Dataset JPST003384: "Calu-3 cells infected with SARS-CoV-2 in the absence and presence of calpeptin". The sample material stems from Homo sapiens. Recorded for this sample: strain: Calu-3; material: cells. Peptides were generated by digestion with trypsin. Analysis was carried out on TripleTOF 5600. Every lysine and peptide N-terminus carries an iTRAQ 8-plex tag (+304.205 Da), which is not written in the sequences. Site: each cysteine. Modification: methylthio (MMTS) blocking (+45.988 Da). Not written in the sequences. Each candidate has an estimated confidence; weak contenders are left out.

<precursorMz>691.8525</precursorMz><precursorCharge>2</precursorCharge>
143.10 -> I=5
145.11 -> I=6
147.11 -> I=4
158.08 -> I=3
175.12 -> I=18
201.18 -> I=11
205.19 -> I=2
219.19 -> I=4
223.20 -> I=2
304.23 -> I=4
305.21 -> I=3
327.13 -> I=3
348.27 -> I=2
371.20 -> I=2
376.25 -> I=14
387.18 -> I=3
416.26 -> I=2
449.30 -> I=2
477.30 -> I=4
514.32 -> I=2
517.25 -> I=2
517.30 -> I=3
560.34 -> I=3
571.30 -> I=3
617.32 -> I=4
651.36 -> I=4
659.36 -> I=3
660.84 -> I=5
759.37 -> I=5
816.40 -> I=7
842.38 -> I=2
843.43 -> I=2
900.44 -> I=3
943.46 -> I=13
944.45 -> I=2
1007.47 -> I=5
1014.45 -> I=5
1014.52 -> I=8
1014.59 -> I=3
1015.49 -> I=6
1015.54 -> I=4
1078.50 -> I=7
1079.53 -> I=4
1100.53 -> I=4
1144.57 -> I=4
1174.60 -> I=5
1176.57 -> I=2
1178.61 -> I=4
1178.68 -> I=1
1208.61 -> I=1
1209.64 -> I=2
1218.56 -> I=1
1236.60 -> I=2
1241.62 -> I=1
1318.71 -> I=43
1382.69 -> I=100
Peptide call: ATM(+15.99)QNLNDR [fairly high]
Calculated mass: 1381.6927 Da | Intensity explained: 18% | Bonds covered: 4 of 8 | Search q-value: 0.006 | Observed mass: 1381.690 Da | Stretches of unproven order: Q4-D8
Fragment matches: y1 (175.12), b1 (376.25), a2 (449.30), b2 (477.30), b3-CH4SO (560.34), y6 (759.37), y8-CH4SO (943.46), y8 (1007.47), b8 (1208.61)